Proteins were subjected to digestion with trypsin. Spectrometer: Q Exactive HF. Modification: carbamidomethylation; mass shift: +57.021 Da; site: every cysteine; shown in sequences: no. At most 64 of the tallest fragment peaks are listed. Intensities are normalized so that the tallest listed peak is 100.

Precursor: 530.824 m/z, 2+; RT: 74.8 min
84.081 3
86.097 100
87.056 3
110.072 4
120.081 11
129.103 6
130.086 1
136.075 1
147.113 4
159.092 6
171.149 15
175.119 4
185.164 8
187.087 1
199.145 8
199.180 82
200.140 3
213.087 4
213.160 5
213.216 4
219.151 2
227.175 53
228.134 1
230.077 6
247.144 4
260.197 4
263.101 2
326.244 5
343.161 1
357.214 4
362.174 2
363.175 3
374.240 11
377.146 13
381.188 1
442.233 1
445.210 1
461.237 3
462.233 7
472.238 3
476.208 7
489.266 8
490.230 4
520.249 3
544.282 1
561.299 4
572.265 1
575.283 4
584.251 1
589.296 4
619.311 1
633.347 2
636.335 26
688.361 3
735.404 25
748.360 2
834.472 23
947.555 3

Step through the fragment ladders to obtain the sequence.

Neutral mass 1059.633 Da (precursor m/z 530.824, 2+).

The y ions, taken from the C-terminus, build up from water plus a proton (19.018):
y1 147.113: +128.095 = K
y2 260.197: +113.084 = L/I
y3 374.240: +114.043 = N
y4 489.266: +115.026 = D
y5 636.335: +147.069 = F
y6 735.404: +99.069 = V
y7 834.472: +99.068 = V
y8 947.555: +113.083 = L/I
Going from the last y ion to the whole peptide (MH+): 113.09 = L/I

The b-ion series, read from the N-terminus, with a start of 1.007 (one proton):
b2 227.175: +226.168 = a gap consistent with L/I + L/I
b3 326.244: +99.069 = V

Peptide matched to the spectrum: LLVVFDNIK, computed mass 1059.633 Da. Caveat: nothing in these steps tells L from I.

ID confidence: high
Matched peaks:
mz,ion
84.08,K-NH3 immonium
86.10,L/I immonium
87.06,N immonium
120.08,F immonium
129.10,y1-H2O
130.09,y1-NH3
147.11,y1
171.15,internal-VV-CO
185.16,internal-LV-CO
199.15,internal-VV
199.18,a2
200.14,internal-NI-CO
213.16,internal-LV
219.15,internal-VF-CO
227.18,b2
228.13,internal-NI
230.08,internal-DN
247.14,internal-VF
260.20,y2
263.10,internal-FD
326.24,b3
343.16,internal-DNI
357.21,y3-NH3
362.17,internal-VFD
374.24,y3
377.15,internal-FDN
461.24,internal-VVFD
472.24,y4-NH3
489.27,y4
490.23,internal-FDNI
619.31,y5-NH3
636.34,y5
735.40,y6
834.47,y7
947.56,y8